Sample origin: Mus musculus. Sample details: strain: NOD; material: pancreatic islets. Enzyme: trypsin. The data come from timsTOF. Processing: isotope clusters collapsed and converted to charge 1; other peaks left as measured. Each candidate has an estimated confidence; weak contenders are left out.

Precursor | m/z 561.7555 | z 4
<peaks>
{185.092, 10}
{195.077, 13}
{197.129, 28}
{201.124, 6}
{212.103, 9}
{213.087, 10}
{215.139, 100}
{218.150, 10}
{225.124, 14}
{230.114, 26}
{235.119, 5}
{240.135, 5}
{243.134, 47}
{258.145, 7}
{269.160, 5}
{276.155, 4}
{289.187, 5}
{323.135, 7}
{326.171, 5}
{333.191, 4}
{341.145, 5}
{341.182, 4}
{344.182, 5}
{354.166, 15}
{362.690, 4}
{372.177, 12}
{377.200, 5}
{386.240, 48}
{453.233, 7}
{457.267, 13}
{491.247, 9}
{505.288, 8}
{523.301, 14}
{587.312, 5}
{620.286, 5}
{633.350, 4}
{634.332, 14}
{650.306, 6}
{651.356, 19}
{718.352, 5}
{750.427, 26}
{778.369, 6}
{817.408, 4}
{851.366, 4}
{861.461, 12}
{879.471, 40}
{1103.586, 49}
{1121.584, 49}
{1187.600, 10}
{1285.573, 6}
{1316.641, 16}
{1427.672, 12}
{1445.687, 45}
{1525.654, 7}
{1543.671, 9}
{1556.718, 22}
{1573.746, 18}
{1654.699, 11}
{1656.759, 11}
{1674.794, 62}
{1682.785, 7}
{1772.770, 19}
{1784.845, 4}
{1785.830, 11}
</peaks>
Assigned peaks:
212.103 int(TQ-H2O)
215.139 a2
225.124 b2-H2O
230.114 int(TQ)
243.134 b2
258.145 y2-H2O
276.155 y2
326.171 b3-H2O
344.182 b3
377.200 y3
491.247 y4
620.286 y5
817.408 y7-H3PO4
1187.600 y10-H3PO4
1285.573 y10
1316.641 y11-H3PO4
1445.687 y12-H3PO4
1525.654 y12-H2O
1543.671 y12
1573.746 y13-H3PO4
1654.699 y13-NH3
1674.794 y14-H3PO4
1772.770 y14
Best candidate: IETQTQEEVRDS[Phospho]KENTEK, 95%
Modifications: phosphorylation on S12 | Calculated mass: 2242.9955 Da | Intensity explained: 45% | Bond coverage: 9 of 17 | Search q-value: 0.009 | Taxon: Mus musculus | Order taken from the database: I1-E2, T5-Q6, V9-K13, E17-K18